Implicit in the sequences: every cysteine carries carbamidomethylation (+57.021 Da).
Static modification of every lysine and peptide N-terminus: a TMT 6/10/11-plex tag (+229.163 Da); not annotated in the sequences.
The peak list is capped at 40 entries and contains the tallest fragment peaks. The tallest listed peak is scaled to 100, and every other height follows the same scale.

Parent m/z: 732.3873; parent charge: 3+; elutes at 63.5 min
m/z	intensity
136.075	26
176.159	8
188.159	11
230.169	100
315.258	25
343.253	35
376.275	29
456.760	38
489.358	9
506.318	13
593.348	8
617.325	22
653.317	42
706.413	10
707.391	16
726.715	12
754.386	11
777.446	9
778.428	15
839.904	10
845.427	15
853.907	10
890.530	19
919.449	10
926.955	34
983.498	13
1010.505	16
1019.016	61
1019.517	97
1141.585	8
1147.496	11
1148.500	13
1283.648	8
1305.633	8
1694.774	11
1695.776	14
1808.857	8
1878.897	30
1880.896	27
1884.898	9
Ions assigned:
- 376.275: y1 +K
- 489.358: y2 +I
- 706.413: y4 +GC
- 777.446: y5 +A
- 890.530: y6 +L
- 1141.585: y8 +ND(na)
- 845.427: y13++
- 926.955: y14++ +Y
- 343.253: b1 +L
- 506.318: b2 +Y
- 593.348: b3 +S
- 707.391: b4 +N
- 778.428: b5 +A
- 1305.633: b9
- 1010.505: y7-NH3
- 315.258: a1
- 726.715: prec-NH3+++
- 136.075: immonium Y
- 230.169: intact tag
Peptide call: LYSNAYLNDLAGCIK and a sodium ion in place of a proton (+21.982 Da), position not fixed by the fragments, probability 90%
Protein: Aldehyde dehydrogenase 1A1 (ALDH1A1, P00352)
Position in protein: 114-128
Species: Homo sapiens
Measured neutral mass: 2194.140 Da

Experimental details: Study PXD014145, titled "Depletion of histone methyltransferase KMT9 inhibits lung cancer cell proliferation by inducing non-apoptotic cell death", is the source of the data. organism=Homo sapiens. Sample conditions: strain: A549; material: cells; time: 3 days after transfection; medium: DMEM with 10% fetal calf serum; mixed conditions: siControl and siKMT9alpha knock-down, 4 replicates each. enzyme=trypsin. Mass spectrometer Q Exactive, fragmentation HCD.